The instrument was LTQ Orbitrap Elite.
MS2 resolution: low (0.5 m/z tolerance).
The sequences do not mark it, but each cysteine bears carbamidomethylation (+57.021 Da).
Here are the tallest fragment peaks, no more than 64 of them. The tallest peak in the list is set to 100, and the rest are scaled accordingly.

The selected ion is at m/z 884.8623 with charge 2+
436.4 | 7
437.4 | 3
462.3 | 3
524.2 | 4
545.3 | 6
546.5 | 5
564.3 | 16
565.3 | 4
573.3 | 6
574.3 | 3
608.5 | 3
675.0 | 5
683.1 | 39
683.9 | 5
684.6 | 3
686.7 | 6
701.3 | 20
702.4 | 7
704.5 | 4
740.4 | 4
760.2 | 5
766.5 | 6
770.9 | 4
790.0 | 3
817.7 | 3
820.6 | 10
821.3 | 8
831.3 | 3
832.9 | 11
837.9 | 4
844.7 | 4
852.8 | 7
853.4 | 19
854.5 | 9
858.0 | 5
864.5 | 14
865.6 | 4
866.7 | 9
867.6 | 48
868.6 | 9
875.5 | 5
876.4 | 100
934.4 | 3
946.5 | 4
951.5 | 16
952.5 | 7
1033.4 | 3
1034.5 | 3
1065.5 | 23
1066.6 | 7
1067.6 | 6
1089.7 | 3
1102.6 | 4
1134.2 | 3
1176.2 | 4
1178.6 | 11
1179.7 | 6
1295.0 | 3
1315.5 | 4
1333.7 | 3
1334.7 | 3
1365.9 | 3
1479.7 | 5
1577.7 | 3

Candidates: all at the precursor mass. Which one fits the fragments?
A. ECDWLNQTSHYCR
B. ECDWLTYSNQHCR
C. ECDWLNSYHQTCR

ECDWLNSYHQTCR (C). b and y ions that find a matching peak: 10 for A, 7 for B and 13 for C.

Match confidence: firm
Assigned peaks: 564.3 -> y4, 565.3 -> y4 13C, 573.3 -> b4-H2O, 683.1 -> y10(2+), 701.3 -> y5, 702.4 -> y5 13C, 740.4 -> y11(2+), 820.6 -> y12(2+), 864.5 -> y6, 865.6 -> y6 13C, 934.4 -> y7-NH3, 951.5 -> y7, 952.5 -> y7 13C, 1065.5 -> y8, 1066.6 -> y8 13C, 1178.6 -> y9, 1179.7 -> y9 13C, 1315.5 -> b10-H2O, 1333.7 -> b10, 1334.7 -> b10 13C, 1479.7 -> y11, 1577.7 -> b12-NH3